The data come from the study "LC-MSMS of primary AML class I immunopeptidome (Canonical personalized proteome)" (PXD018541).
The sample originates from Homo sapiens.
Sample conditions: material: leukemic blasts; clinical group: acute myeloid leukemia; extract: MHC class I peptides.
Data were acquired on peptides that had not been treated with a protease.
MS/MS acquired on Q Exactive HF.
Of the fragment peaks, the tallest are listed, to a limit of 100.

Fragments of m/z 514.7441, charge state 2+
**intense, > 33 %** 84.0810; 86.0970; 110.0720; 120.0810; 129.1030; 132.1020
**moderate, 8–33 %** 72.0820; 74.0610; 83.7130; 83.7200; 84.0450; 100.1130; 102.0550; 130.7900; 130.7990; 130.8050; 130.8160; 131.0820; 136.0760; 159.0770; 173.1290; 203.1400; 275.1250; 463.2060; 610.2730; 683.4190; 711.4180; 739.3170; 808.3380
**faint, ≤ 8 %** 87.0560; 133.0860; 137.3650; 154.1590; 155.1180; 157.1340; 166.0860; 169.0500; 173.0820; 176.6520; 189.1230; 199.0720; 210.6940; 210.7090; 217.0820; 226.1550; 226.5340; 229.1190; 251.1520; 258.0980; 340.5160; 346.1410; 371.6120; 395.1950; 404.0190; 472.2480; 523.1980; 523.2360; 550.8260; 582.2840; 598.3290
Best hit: HHSTFESAL, very strong
Theoretical neutral mass: 1027.4723 Da
Intensity explained: 42%
Bond coverage: 6 of 8
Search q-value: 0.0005
Protein match: Fanconi anemia group J protein (BRIP1, Q9BX63)
Position in protein: 870-878
Measured neutral mass: 1027.474 Da
Order not shown by the fragments: S3-T4
Annotated peaks: 74.06 immonium T, 84.05 immonium E-H2O, 86.10 immonium L/I, 102.06 immonium E, 110.07 immonium H, 120.08 immonium F, 132.10 y_1, 203.14 y_2, 275.13 b_2, 463.21 b_4, 610.27 b_5, 739.32 b_6, 808.34 b_7-H2O